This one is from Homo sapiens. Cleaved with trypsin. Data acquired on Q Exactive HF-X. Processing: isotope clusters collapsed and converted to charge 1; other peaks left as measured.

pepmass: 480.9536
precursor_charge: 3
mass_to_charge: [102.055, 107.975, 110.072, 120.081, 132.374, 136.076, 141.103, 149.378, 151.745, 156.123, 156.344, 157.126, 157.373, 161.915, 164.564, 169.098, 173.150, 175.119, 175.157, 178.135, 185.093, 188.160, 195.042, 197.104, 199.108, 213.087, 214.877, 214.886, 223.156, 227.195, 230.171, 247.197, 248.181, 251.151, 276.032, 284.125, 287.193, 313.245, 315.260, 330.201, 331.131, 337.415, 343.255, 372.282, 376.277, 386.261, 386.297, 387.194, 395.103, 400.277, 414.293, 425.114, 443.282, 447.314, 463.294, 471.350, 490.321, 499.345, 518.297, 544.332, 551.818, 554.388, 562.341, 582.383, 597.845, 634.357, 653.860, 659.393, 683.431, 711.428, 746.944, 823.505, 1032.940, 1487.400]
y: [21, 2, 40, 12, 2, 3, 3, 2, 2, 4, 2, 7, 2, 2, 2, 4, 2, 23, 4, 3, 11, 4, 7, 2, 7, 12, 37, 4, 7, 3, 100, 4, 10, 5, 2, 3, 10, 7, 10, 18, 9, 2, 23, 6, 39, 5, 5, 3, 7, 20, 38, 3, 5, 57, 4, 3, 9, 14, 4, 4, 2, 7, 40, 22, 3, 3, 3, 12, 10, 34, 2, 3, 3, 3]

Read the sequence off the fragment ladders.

Precursor neutral mass is 1439.839 Da (m/z 480.9536, charge state 3+).

y series (read from the C-terminus; start 19.018, water plus a proton):
y1 376.277: +357.259 = K(+229.16)
y2 447.314: +71.037 = A
y3 562.341: +115.027 = D
y4 659.393: +97.052 = P
From the final y ion to the whole peptide (MH+): 781.45 = a stretch of undetermined residues

Take a proton (1.007) as the start and read the b series from the N-terminus:
b1 343.255: +342.248 = L/I with the terminal +229.16
b2 414.293: +71.038 = A
b4 582.383: +168.090 = a gap that fits A + P (order open)
b5 711.428: +129.045 = E

Given the precursor mass, the b ion at 711.428 and the y ion at 659.393 break bonds that are 71.03 apart: A

What the steps support is (tmt)-LA{168.090}EAPDAK(tmt); they leave the rest open. Leu and Ile weigh the same, so both are written L.

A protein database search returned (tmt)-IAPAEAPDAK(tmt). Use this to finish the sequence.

- PA: calculated 168.090, observed 168.090
Whole peptide: calculated 1439.839 Da, measured 1439.839.

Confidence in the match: very strong, 99%
Peak identities: immonium E at 102.055 | cleaved tag at 230.171 | internal APD at 284.125 | a1 at 315.260 | y4++ at 330.201 | b1 at 343.255 | y1 at 376.277 | a2 at 386.297 | b2 at 414.293 | y2 at 447.314 | y3-H2O at 544.332 | a4 at 554.388 | y3 at 562.341 | b4 at 582.383 | y4 at 659.393 | a5 at 683.431 | b5 at 711.428